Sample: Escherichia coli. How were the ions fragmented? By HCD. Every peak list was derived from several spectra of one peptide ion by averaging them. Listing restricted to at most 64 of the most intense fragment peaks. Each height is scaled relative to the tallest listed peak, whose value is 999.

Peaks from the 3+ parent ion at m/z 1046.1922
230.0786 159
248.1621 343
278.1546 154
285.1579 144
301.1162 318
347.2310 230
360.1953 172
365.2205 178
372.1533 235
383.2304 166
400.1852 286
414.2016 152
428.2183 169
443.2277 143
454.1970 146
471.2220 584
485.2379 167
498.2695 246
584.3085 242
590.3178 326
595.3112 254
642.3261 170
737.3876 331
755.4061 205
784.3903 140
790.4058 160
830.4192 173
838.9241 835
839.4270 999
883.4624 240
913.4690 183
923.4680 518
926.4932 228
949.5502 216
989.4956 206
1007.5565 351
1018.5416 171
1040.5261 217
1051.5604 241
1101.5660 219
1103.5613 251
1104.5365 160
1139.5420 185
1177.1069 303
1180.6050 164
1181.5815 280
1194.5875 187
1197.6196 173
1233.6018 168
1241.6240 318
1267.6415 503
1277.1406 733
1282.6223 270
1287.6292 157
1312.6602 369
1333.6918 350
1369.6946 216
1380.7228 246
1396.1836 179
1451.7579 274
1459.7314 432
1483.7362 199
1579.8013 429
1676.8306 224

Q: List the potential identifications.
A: AVNDAIAEMQKDGTLQALSEKWFGADVTK
ID confidence: firm, 99%

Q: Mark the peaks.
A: {"1277.1406": "y23^2+", "471.2220": "b5", "923.4680": "y8", "1267.6415": "y11", "1333.6918": "y24^2+", "248.1621": "y2", "737.3876": "y7", "590.3178": "y6", "301.1162": "NDA internal", "1241.6240": "y22^2+", "1177.1069": "y21^2+", "400.1852": "b4", "1451.7579": "y13", "1380.7228": "y12", "584.3085": "b6", "1051.5604": "y9", "347.2310": "y3", "1040.5261": "prec-NH3^3+", "989.4956": "y27^3+", "1483.7362": "y27^2+", "360.1953": "y7-H2O^2+", "1180.6050": "y10", "790.4058": "y14^2+", "230.0786": "ND internal", "414.2016": "NDAI internal", "454.1970": "b5-NH3", "285.1579": "b3", "443.2277": "a5", "784.3903": "b8"}